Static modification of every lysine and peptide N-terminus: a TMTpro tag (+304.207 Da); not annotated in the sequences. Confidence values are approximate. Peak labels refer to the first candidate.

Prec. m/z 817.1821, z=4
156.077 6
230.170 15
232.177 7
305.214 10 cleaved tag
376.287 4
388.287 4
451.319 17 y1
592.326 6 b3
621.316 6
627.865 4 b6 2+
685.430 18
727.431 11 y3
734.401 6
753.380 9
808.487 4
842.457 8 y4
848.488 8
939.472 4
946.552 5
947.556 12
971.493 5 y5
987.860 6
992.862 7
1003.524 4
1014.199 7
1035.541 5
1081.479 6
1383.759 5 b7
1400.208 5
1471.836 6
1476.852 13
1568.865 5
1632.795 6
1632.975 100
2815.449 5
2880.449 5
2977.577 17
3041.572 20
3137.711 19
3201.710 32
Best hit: SAETEKEM[+15.9949]ANM[+15.9949]KEDFEK
Posterior probability: 0.90
Mods: oxidation on M8 and oxidation on M11
Error: -0.2 ppm
Explained intensity: 15%
Cleavages seen: 7 of 16
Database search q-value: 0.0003
Protein match: Myosin-4 (Myh4, Q5SX39)
Residues: 846-862
Organism: Mus musculus
Order not fixed by the main ion series: S1-E3, T4-K6, M8-K12, F15-E16

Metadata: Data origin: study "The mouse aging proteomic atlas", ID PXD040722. The sample under study is from Mus musculus. Proteins were proteolysed with trypsin. Analysis was carried out on Orbitrap Fusion Lumos.